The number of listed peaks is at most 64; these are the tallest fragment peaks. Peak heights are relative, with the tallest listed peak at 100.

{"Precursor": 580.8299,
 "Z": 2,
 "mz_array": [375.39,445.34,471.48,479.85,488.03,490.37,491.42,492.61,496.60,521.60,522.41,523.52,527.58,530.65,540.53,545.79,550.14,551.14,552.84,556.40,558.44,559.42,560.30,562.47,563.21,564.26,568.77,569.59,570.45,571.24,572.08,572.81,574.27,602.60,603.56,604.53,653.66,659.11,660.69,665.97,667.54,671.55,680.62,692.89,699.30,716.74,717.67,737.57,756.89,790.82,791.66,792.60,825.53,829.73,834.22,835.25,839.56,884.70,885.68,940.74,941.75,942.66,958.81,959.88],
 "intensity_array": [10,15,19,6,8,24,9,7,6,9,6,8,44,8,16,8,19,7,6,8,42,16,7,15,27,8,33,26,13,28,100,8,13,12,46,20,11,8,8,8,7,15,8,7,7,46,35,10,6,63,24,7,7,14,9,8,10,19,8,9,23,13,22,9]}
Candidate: TTELILDSIR - confident, 99%
Theoretical neutral mass: 1159.6449 Da
Mass error: +0.3 ppm
Explained intensity: 39%
Bond coverage: 7 of 9
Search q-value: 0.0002
Stretches of unproven order: S8-R10
Fragment annotation:
572.08	parent-H2O++
603.56	y5
716.74	y6
558.44	b5
490.37	y4
958.81	y8
604.53	y5 iso1
559.42	b5 iso1
540.53	b5-H2O
445.34	b4
671.55	b6
829.73	y7
375.39	y3
940.74	y8-H2O
959.88	y8 iso1
491.42	y4 iso1
530.65	y9++

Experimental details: Sample species: Selaginella moellendorffii. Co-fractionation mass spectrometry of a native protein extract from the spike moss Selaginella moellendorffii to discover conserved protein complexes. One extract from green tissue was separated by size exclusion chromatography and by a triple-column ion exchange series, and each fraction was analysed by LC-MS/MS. Conditions of this sample: run type: fraction series; material: green tissue; extract: native protein extract, size exclusion chromatography; fraction: SEC fraction 03. Enzyme used for proteolysis: trypsin. MS/MS acquired on Orbitrap Fusion Lumos. Fragments were measured at unit resolution, so match them within 0.5 m/z.